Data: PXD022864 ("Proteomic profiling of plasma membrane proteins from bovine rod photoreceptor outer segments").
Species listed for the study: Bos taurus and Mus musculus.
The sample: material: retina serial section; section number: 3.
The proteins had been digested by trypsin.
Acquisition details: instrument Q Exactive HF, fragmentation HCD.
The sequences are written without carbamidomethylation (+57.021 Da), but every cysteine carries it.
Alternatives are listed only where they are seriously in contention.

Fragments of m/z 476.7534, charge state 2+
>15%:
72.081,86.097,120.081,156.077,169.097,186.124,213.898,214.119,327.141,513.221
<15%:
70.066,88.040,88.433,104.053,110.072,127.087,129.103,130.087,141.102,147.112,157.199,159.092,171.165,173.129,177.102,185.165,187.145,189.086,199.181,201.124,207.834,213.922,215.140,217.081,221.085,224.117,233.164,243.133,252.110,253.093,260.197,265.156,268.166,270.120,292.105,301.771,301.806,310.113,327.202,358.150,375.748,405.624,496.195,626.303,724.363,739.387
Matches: {"NVIIWGNH": "very strong"}
PTMs: none | Chemical formula: C44H65N13O11 | Share of listed intensity explained: 58% | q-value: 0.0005 | Observed mass: 951.492 Da
Peak labels: {"imm V": 72.081, "imm L/I": 86.097, "imm H": 110.072, "y(1)": 156.077, "imm W": 159.092, "a(2)": 186.124, "b(2)": 214.119, "y(2)-18": 252.110, "y(2)-17": 253.093, "y(2)": 270.120, "y(3)-17": 310.113, "y(3)": 327.141, "b(3)": 327.202, "WGN internal": 358.150, "y(4)-17": 496.195, "y(4)": 513.221, "y(5)": 626.303, "y(6)": 739.387}